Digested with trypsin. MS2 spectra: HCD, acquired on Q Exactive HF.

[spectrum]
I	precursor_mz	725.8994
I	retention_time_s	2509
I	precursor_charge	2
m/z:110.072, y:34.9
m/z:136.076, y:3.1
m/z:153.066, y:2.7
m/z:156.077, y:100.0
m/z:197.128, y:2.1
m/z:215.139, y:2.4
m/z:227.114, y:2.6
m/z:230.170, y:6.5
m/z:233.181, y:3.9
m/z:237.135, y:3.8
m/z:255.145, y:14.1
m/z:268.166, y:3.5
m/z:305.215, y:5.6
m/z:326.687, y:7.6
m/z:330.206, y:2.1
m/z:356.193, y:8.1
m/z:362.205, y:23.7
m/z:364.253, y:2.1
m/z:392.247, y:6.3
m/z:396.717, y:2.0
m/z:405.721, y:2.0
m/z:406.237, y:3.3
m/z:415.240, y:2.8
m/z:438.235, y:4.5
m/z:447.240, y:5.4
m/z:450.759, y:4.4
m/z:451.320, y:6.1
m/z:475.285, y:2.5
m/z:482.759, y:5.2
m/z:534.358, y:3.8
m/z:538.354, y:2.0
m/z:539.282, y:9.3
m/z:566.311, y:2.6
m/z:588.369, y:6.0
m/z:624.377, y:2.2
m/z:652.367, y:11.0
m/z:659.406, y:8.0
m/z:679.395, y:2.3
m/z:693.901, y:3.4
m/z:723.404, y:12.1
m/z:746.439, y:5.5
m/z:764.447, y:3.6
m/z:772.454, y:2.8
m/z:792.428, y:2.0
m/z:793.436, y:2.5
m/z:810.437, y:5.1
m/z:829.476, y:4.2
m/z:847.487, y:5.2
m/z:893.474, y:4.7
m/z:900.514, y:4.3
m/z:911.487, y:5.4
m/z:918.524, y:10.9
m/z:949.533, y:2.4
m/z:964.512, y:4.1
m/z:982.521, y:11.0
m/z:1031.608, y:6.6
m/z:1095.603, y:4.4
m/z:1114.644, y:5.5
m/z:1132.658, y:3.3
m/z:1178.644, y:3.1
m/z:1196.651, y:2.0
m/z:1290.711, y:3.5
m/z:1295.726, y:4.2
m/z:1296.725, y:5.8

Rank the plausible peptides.
[TMTpro]-SM[Oxidation]IASTAITVH
Reliability: 99%
Other contenders: none

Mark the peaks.
y1 +H at 156.077 | y2 +V at 255.145 | y3 +T at 356.193 | b1 +[TMTpro]-S at 392.247 | b2 +M[Oxidation] at 539.282 | b3 +I at 652.367 | b4 +A at 723.404 | b5 +S at 810.437 | b6 +T at 911.487 | b7 +A at 982.521 | b8 +I at 1095.603 | b9 +T at 1196.651 | b10 +V at 1295.726 | y2-H2O at 237.135 | b2-CH4SO at 475.285 | b3-CH4SO at 588.369 | b4-CH4SO at 659.406 | b5-CH4SO at 746.439 | b5-H2O at 792.428 | b6-CH4SO at 847.487 | b6-H2O at 893.474 | b7-CH4SO at 918.524 | b7-H2O at 964.512 | b8-CH4SO at 1031.608 | b9-CH4SO at 1132.658 | b9-H2O at 1178.644 | a1 at 364.253 | a3 at 624.377 | precursor-CH4SO^2 at 693.901 | int. IT-H2O at 197.128 | int. IT at 215.139 | immonium H at 110.072 | tag ion at 305.215 | b10 13C at 1296.725

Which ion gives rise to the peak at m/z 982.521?
The ion b7 accounts for m/z 982.521: the first 7 residues (SMIASTA), charge 1+.